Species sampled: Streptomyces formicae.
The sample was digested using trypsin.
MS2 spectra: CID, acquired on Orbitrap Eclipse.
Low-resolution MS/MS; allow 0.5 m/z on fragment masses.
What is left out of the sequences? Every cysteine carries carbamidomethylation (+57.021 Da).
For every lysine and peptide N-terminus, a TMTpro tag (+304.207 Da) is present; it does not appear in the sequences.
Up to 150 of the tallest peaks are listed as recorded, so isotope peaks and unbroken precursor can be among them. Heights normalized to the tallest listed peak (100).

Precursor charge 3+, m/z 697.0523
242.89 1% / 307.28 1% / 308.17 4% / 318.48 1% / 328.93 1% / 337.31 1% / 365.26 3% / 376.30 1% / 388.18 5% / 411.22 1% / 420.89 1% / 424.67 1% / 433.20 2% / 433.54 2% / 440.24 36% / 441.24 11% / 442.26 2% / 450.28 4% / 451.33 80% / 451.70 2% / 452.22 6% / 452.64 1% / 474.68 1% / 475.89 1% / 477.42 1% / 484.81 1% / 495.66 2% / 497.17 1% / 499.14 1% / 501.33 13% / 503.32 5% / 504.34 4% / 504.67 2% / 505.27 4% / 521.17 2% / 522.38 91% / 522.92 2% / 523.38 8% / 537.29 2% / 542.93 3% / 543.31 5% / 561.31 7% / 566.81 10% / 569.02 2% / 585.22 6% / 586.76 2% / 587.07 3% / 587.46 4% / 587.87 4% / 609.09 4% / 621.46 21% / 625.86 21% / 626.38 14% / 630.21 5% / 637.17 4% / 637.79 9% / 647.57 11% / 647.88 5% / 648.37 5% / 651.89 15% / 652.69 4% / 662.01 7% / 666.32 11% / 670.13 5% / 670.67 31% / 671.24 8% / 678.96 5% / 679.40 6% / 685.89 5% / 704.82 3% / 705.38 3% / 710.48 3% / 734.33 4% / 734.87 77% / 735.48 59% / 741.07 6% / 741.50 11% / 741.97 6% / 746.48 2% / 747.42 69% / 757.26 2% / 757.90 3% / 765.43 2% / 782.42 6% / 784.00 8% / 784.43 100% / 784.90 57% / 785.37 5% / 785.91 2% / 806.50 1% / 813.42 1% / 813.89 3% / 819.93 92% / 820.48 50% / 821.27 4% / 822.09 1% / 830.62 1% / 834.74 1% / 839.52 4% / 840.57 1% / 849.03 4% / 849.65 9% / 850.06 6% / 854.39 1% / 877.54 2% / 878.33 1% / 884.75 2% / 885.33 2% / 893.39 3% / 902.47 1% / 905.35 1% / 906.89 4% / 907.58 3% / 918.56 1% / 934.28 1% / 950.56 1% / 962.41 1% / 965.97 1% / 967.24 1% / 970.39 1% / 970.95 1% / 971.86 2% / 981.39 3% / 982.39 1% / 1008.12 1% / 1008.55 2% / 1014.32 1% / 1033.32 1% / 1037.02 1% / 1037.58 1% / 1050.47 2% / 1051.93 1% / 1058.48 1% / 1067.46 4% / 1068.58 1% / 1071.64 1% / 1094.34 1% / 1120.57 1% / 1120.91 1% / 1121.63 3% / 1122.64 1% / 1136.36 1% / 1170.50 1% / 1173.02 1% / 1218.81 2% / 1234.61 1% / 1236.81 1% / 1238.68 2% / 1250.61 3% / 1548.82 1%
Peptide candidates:
  QSGQTSDIEFAVAK (almost certain, 99%)
Modified residues: only the fixed ones | Matched intensity: 42% | Source protein: Putative lipoprotein (KY5_5303, A0A291QF37) | Protein's organism: Streptomyces formicae | Measured neutral mass: 2088.135 Da | Order not shown by the fragments: Q1-Q4, T5-S6, F10-A11
Peak annotations: 451.33 (y1) | 503.32 (b2-NH3) | 522.38 (y2) | 561.31 (b8++) | 621.46 (y3) | 625.86 (b9++) | 705.38 (b4) | 734.87 (b11++) | 784.43 (b12++) | 819.93 (b13++) | 839.52 (y5) | 840.57 (y5 isotope) | 893.39 (b6) | 1008.55 (b7) | 1121.63 (b8) | 1122.64 (b8 isotope) | 1250.61 (b9)